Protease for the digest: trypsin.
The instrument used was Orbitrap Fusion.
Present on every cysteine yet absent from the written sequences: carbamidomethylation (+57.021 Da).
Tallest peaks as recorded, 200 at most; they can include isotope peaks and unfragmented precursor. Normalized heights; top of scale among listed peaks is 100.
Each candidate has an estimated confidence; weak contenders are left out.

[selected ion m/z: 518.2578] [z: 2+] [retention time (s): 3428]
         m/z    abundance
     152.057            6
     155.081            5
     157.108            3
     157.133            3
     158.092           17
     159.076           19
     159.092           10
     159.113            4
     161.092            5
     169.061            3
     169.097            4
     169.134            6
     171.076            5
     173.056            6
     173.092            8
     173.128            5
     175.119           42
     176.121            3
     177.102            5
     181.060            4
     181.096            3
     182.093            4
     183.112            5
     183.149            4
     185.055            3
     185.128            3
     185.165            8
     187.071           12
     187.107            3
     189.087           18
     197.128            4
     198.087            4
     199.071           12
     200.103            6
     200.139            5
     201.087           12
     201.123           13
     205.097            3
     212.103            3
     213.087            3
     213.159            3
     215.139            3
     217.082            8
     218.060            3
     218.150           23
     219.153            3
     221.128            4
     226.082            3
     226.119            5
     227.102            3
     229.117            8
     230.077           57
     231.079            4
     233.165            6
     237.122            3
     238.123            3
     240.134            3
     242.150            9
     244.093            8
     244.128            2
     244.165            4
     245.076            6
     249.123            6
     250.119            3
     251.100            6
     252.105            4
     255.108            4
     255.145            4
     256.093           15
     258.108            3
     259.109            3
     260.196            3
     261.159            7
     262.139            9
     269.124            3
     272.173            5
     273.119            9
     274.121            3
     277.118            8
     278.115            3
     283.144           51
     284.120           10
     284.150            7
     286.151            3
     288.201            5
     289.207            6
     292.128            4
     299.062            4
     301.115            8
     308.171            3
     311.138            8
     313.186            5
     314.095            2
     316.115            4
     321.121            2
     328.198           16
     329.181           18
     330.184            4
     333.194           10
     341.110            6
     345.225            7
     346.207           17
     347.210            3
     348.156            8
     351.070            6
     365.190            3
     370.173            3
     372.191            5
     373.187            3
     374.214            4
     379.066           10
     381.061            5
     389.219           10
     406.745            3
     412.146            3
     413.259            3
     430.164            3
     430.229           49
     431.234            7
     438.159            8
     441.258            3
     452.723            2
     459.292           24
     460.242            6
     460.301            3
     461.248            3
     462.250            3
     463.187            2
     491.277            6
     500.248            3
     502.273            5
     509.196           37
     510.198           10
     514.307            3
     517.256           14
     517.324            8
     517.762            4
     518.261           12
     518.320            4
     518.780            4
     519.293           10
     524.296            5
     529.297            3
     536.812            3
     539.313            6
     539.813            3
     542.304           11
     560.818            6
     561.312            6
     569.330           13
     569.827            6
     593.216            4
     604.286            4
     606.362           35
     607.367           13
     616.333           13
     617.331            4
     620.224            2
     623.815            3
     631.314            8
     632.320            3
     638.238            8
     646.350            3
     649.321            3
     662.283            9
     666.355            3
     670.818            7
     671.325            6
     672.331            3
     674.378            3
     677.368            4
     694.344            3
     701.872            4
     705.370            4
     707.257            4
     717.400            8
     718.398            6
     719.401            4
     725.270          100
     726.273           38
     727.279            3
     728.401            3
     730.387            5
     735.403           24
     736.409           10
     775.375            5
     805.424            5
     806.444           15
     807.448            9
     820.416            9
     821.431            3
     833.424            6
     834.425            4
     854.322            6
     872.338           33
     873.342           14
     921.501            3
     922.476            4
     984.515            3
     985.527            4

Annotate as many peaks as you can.
y2 218.150, y3 346.207, y4 459.292, y5 606.362, y6 735.403, y7 806.444, b3 230.077, b4 301.115, y2-H2O 200.139, y2-NH3 201.123, y3-H2O 328.198, y3-NH3 329.181, y6-H2O 717.400, y8-NH3(2+) 452.723, b5-H2O 412.146, a4 273.119, p(2+) 518.261, GDA internal 244.093, LQA internal 313.186, DAE internal 316.115, AEF internal 348.156, FLQ internal 389.219, y2 isotope 219.153, b3 isotope 231.079, a4 isotope 274.121, y3-NH3 isotope 330.184, y3 isotope 347.210, y5 isotope 607.367, y6-H2O isotope 718.398, y6-H2O 2nd isotope 719.401, y6 isotope 736.409, y7 isotope 807.448

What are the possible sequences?
GGDAEFLQAK (confidence 0.99)

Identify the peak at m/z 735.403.
m/z 735.403 is due to y6, that is, the last 6 residues (EFLQAK), charge 1+.

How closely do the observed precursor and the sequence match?
That is an error of -2.1 ppm, since the calculated m/z is 518.2589.

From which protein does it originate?
3-methylmercaptopropionyl-CoA dehydrogenase (dmdC, Q5LLW7, Ruegeria pomeroyi), residues 545 to 554.